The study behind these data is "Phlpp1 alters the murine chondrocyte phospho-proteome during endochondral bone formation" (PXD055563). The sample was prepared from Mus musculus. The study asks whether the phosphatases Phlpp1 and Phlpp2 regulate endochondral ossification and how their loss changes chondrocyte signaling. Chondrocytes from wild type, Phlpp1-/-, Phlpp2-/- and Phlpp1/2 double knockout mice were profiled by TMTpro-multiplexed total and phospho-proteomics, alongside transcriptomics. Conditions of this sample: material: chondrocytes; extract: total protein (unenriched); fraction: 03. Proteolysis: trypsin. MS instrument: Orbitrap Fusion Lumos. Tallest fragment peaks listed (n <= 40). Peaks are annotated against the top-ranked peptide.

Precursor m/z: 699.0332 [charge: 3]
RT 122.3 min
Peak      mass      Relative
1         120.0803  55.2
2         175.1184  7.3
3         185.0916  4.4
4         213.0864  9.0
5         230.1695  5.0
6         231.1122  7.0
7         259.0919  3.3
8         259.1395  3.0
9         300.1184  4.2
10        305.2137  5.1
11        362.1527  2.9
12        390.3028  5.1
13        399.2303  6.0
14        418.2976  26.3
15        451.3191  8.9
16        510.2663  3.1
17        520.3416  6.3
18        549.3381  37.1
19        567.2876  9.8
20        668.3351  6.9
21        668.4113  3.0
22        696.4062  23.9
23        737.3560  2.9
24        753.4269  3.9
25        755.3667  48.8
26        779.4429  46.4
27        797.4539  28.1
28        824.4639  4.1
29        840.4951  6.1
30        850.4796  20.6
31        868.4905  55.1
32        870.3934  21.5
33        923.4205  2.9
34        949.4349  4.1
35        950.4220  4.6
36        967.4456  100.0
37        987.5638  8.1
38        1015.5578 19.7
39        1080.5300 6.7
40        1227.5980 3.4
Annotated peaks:
y(1) 175.12
y(4) 510.27
y(5) 567.29
y(6) 668.34
y(7) 755.37
y(8) 870.39
y(9) 967.45
y(10) 1080.53
y(11) 1227.60
b(1) 418.30
b(2) 549.34
b(3) 696.41
b(4) 797.45
b(5) 868.49
b(6) 1015.56
y(2)-NH3 259.14
y(7)-H2O 737.36
y(9)-H2O 949.43
y(9)-NH3 950.42
b(4)-H2O 779.44
b(5)-H2O 850.48
a(1) 390.30
a(3) 668.41
a(5) 840.50
a(6) 987.56
PD-CO internal 185.09
PD internal 213.09
PDS internal 300.12
imm(F) 120.08
whole tag 305.21
Peptide call: (+304.21)-LMFTAFLPDSTGSFTR
Probability correct: 0.99
Formula: C90[13C]7H148N20[15N]2O27S | Calculated monoisotopic mass: 2094.0781 Da | Precursor error: -0.1 ppm | Matched intensity: 92% | Backbone bonds with an ion: 13 of 15 | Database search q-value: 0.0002 | Residues whose order the peaks leave open: S13-T15